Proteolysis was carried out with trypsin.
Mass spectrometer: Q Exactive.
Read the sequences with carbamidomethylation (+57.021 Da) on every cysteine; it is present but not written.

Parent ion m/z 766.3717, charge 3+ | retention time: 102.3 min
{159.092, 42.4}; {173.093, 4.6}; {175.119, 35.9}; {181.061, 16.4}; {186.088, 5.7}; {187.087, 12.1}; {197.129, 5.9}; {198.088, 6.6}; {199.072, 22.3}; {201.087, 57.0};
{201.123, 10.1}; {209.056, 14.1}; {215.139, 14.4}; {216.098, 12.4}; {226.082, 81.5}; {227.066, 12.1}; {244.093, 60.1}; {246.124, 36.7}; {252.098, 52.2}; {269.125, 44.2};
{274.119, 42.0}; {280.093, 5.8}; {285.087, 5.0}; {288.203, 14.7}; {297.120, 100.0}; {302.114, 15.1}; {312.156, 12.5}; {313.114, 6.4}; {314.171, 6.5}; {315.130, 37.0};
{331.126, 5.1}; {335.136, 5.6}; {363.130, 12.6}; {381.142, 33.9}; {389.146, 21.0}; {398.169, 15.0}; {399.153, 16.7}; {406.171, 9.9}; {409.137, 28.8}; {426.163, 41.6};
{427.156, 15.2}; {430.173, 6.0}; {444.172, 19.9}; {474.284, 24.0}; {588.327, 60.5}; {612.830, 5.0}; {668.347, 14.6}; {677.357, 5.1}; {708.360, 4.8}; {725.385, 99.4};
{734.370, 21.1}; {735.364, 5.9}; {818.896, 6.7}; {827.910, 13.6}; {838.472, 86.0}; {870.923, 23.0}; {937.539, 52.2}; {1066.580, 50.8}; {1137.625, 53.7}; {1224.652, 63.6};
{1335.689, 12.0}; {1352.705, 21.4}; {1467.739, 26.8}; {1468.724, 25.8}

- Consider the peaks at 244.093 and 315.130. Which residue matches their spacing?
  The residue mass of alanine (A) is 71.037, which matches the gap of 71.037.

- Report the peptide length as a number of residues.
  19 residues long.

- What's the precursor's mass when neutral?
  From (m/z − 1.00728) × 3 we get 2296.093 Da.

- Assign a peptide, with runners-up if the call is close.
  ENAEISWDQSAEVLHNWIR [0.99]

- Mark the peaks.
  imm. W 159.09
AE-CO internal 173.09
y1 175.12
NA internal 186.09
AE internal 201.09
IS internal 201.12
a2 216.10
b2-H2O 226.08
b2-NH3 227.07
b2 244.09
SW-CO internal 246.12
SW internal 274.12
y2 288.20
b3-H2O 297.12
WD internal 302.11
DQS-H2O internal 313.11
AEI internal 314.17
b3 315.13
DQS internal 331.13
SWD internal 389.15
b4-H2O 426.16
WDQ internal 430.17
b4 444.17
y3 474.28
y4 588.33
y10^2+ 612.83
y11-NH3^2+ 668.35
y5-NH3 708.36
y5 725.39
y12^2+ 734.37
y13-NH3^2+ 818.90
y6 838.47
y14^2+ 870.92
y7 937.54
y8 1066.58
y9 1137.63
y10 1224.65
y11-NH3 1335.69
y11 1352.71
y12 1467.74

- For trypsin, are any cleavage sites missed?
  It has none.

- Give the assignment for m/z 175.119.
  At m/z 175.119: y1, corresponding to the last residue (R), charge 1+.

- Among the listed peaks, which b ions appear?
  b2, b3 and b4.

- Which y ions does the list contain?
  y1, y2, y3, y4, y5, y6, y7, y8, y9, y10, y11, y12 and y14.